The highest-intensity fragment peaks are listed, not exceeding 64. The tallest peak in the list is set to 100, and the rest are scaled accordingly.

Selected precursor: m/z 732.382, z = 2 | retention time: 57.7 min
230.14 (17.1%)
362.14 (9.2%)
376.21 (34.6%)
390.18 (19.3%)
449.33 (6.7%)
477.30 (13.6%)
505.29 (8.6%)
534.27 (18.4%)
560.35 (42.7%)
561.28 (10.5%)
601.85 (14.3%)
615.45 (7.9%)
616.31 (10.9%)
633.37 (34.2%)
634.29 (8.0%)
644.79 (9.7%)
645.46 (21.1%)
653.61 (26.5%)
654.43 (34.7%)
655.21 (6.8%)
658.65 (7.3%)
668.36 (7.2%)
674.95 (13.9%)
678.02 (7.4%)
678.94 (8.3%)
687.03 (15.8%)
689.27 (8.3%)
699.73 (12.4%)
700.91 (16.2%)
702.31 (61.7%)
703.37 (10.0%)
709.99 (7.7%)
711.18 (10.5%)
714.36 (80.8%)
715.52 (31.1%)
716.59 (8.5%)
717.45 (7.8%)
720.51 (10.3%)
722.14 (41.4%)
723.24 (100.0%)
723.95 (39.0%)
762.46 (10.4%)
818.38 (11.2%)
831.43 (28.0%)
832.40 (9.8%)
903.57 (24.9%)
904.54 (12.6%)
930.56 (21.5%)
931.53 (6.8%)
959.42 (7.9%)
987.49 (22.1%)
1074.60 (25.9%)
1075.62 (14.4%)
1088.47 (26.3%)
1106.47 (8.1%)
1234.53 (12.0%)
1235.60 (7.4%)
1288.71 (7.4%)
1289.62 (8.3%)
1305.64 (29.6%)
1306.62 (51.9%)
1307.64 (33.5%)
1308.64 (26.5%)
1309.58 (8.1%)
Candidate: (tmt)-C(cam)SGPAEQEK(tmt) (0.99)
Mods: a TMT 6/10/11-plex tag on the N-terminus, carbamidomethylation on C1 and a TMT 6/10/11-plex tag on K9
Elemental formula: C55[13C]8H104N14[15N]2O21S
Share of listed intensity explained: 40%
Observed mass: 1462.749 Da
Ions assigned: 376.21 -> y(1) | 505.29 -> y(2) | 633.37 -> y(3) | 762.46 -> y(4) | 930.56 -> y(6) | 987.49 -> y(7) | 1074.60 -> y(8) | 390.18 -> b(1) | 477.30 -> b(2) | 534.27 -> b(3) | 702.31 -> b(5) | 831.43 -> b(6) | 959.42 -> b(7) | 1088.47 -> b(8) | 615.45 -> y(3)-H2O | 616.31 -> y(3)-NH3 | 362.14 -> a(1) | 449.33 -> a(2) | 723.24 -> precursor-H2O^2+ | 634.29 -> y(3) isotope | 703.37 -> b(5) isotope | 832.40 -> b(6) isotope | 1075.62 -> y(8) isotope

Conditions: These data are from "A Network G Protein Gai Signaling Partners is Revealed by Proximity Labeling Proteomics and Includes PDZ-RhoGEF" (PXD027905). The specimen is from Homo sapiens. Protease for the digest: trypsin. Instrument and fragmentation method: Orbitrap Fusion, CID. Fragment masses are of low resolution, good to about 0.5 m/z.